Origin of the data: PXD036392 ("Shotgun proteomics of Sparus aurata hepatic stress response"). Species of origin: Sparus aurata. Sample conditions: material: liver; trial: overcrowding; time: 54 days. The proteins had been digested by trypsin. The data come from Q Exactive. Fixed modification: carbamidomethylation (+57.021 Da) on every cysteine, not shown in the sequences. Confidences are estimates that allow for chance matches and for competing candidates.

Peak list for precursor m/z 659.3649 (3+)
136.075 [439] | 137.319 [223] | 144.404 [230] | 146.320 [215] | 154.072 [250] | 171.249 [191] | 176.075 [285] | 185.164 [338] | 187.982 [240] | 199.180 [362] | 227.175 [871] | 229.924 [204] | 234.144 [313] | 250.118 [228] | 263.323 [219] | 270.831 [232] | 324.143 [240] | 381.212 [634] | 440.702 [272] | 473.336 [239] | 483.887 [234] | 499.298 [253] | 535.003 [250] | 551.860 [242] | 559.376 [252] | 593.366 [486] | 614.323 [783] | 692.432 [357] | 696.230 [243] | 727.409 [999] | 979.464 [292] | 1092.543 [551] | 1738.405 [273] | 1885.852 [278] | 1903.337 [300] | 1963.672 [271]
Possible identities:
* TRIQDLIDSNQVLVFSK (fairly confident, 90%)
Calculated monoisotopic mass: 1975.0738 Da
Share of listed intensity explained: 31%
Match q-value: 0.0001
From protein: thioredoxin-disulfide reductase (NADPH) (TXNRD3, A0A671UZH0)
Observed mass: 1975.073 Da
Order not fixed by the main ion series: T1-Q4, I7-Q11, L13-V14, S16-K17
Labelled peaks:
m/z 234.14: y2
m/z 381.21: y3
m/z 593.37: y5
m/z 692.43: y6
m/z 499.30: b4
m/z 614.32: b5
m/z 727.41: b6